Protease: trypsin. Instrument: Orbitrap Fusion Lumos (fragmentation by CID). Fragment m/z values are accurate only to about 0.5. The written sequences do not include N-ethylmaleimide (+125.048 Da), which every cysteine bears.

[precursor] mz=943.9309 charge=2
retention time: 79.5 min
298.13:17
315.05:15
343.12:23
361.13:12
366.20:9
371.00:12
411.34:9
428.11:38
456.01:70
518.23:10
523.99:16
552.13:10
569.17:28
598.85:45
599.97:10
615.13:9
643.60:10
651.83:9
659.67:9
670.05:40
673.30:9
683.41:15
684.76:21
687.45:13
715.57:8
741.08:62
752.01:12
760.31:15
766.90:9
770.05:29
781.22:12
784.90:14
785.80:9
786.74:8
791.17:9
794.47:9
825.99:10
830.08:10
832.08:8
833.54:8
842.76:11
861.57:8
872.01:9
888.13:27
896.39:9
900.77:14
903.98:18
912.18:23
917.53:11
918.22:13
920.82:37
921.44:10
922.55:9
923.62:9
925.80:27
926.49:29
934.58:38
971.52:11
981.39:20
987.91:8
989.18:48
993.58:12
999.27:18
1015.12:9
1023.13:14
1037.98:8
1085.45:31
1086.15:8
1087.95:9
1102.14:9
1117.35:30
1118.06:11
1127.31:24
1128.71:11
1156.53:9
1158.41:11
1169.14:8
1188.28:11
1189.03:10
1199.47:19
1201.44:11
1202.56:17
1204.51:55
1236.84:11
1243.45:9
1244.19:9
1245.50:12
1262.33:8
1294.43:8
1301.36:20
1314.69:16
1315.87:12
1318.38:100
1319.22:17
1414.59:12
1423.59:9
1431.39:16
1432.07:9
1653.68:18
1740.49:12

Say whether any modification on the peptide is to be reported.
No reportable modification.

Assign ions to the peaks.
371.00 -> y(3) +HSK | 598.85 -> y(4) +C | 670.05 -> y(5) +A | 741.08 -> y(6) +A | 888.13 -> y(7) +F | 989.18 -> y(8) +T | 1117.35 -> y(9) +Q | 1204.51 -> y(10) +S | 1318.38 -> y(11) +N | 659.67 -> y(11)++ | 1431.39 -> y(12) +I | 456.01 -> b(3) +CNI | 569.17 -> b(4) +I | 770.05 -> b(6) +NS | 999.27 -> b(8) +QT | 1653.68 -> b(13) | 1740.49 -> b(14) +S | 1301.36 -> y(11)-NH3 | 552.13 -> b(4)-NH3 | 752.01 -> b(6)-H2O | 315.05 -> a(2) | 428.11 -> a(3) | 934.58 -> precursor-H2O++ | 599.97 -> y(4) iso1 | 1319.22 -> y(11) iso1

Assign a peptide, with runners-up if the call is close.
CNIINSQTFAACHSK
Certainty: 99%

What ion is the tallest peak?
The identity of the m/z 1318.38 peak is y(11): the last 11 residues (NSQTFAACHSK), charge 1+.

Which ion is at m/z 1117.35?
The ion y(9) gives the peak at m/z 1117.35; it corresponds to the last 9 residues (QTFAACHSK), charge 1+.

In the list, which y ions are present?
y3, y4, y5, y6, y7, y8, y9, y10, y11 and y12.

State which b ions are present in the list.
b3, b4, b6, b8, b13 and b14.